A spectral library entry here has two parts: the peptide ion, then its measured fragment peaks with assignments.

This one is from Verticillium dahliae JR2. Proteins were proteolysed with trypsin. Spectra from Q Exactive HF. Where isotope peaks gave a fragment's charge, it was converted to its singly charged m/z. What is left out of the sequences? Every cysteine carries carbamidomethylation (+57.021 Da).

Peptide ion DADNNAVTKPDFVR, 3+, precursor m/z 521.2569
110.072	3	?
120.081	15	imm(F)
129.103	38	?
133.044	14	?
136.076	3	?
141.066	18	?
143.118	7	?
147.113	3	?
149.045	3	?
159.076	93	a2
159.091	3	?
167.055	8	?
173.128	10	internal VT-CO
175.119	18	y1
183.149	13	?
185.056	3	?
186.088	3	internal NA
187.072	34	b2
197.128	3	?
201.123	7	internal VT
223.064	2	?
229.093	8	internal NN
230.077	16	internal DN
230.150	18	internal TK
244.653	3	?
299.062	24	?
300.130	10	internal NNA
301.060	19	?
302.097	3	b3
303.145	4	?
320.171	3	?
324.668	7	?
327.092	4	?
338.664	4	?
341.687	7	?
344.117	8	internal DNN
361.028	3	?
385.218	3	?
385.962	13	?
387.195	3	?
398.129	3	b4-H2O
415.157	17	internal ADNN
417.030	6	?
421.256	26	y3
441.245	14	?
488.298	4	?
516.292	24	?
536.278	3	y4
571.357	39	?
585.317	12	?
630.837	4	y11^2
633.225	3	?
633.335	100	y5
648.322	7	?
676.323	25	?
679.841	2	y12-NH3^2
684.440	4	?
688.354	9	y12^2
761.428	11	y6
781.494	17	?
862.479	52	y7
961.541	16	y8
1032.592	3	y9
1563.924	3	?
Assignment confidence: firm, 99%

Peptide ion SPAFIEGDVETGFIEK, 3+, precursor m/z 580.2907
120.081	59	imm(F)
129.102	28	y1-H2O
130.087	19	y1-NH3
136.075	6	?
143.118	23	?
147.113	31	y1
157.097	14	a2
159.113	42	?
162.088	33	?
169.098	14	internal PA
175.119	23	?
177.102	6	?
185.092	25	b2
187.108	22	?
191.118	9	internal AF-CO
201.124	6	internal VE-CO
215.139	5	internal IE-CO
219.113	5	internal AF
223.494	6	?
226.119	11	?
228.097	18	?
229.119	5	internal VE
233.165	15	?
238.118	6	b3-H2O
240.134	6	?
243.134	13	internal IE
244.130	16	?
256.129	42	b3
258.145	37	y2-H2O
273.119	47	?
274.186	7	?
276.156	36	y2
284.087	6	?
306.143	21	internal TGF
316.166	20	internal PAF
375.202	32	a4
385.187	5	b4-H2O
386.203	14	?
389.180	12	?
389.239	34	y3
403.198	64	b4
407.190	5	?
415.182	5	internal IEGD
417.177	11	?
435.187	10	internal ETGF
460.265	11	?
488.287	11	a5
516.283	48	b5
536.309	15	y4
588.323	24	?
593.330	59	y5
645.320	21	b6
694.378	100	y6
774.405	61	?
787.395	8	?
804.289	38	?
805.262	5	?
805.423	33	?
806.412	6	?
817.373	89	b8
823.419	55	y7
887.488	77	?
974.396	51	?
1076.517	5	?
Assignment confidence: firm, 99%